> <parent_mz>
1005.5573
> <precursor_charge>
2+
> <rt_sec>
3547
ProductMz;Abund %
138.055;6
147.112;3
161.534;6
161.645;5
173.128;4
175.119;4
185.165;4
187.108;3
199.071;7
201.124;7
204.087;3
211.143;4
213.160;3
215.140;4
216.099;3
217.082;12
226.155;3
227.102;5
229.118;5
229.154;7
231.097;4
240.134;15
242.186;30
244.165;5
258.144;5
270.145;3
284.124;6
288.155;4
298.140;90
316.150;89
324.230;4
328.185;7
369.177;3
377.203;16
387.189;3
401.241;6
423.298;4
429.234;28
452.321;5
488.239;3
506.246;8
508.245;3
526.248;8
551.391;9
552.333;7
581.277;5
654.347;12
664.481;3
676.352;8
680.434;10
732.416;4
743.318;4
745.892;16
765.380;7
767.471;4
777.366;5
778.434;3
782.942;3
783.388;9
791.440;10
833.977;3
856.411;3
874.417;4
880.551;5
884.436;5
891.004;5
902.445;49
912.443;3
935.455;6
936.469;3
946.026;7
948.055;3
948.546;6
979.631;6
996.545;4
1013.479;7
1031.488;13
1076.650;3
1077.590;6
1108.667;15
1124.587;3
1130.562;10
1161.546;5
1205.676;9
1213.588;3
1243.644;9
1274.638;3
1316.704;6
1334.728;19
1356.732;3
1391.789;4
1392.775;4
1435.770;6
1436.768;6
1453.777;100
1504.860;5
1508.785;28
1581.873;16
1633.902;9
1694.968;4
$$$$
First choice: DTVIKPLLVEPEGLEKET
Probability correct: 0.99
Mods: none
Chemical formula: C90H152N20O31
Precursor error: +3.4 ppm
Intensity explained: 73%
Bond coverage: 15 of 17
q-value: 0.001
Precursor neutral mass: 2009.100 Da
Specificity: one end was not made by the enzyme
Order not fixed by the main ion series: P11-E12, K16-E17
Peak assignments: int TV-CO = 173.128, int VI-CO = 185.165, b2-H2O = 199.071, int TV = 201.124, int PL = 211.143, int VI = 213.160, b2 = 217.082, int KP = 226.155, int EP = 227.102, int VE = 229.118, y2-H2O = 231.097, int EK-H2O = 240.134, int IK = 242.186, int EK = 258.144, int PEG = 284.124, a3 = 288.155, b3-H2O = 298.140, b3 = 316.150, int PLL = 324.230, int EKE-H2O = 369.177, y3 = 377.203, int EKE = 387.189, a4 = 401.241, int PLLV = 423.298, b4 = 429.234, int IKPL = 452.321, y4-H2O = 488.239, y4 = 506.246, int PEGLE = 526.248, int PEGLEK = 654.347, y6 = 676.352, b7 = 767.471, y14-NH3++ = 782.942, y14++ = 791.440, b8 = 880.551, y8-H2O = 884.436, y8 = 902.445, b17++ = 946.026, y17++ = 948.055, b9 = 979.631, precursor-H2O++ = 996.545, y9-H2O = 1013.479, y9 = 1031.488, b10 = 1108.667, y10 = 1130.562, y11 = 1243.644, y12 = 1356.732, b13 = 1391.789, y13-H2O = 1435.770, y13-NH3 = 1436.768, y13 = 1453.777, b14 = 1504.860, y14 = 1581.873, b15 = 1633.902, y15 = 1694.968

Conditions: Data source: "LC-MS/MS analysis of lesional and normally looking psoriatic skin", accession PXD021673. In terms of species, the sample is from Homo sapiens. Cleavage enzyme: trypsin. Instrument: Q Exactive; fragmentation: HCD.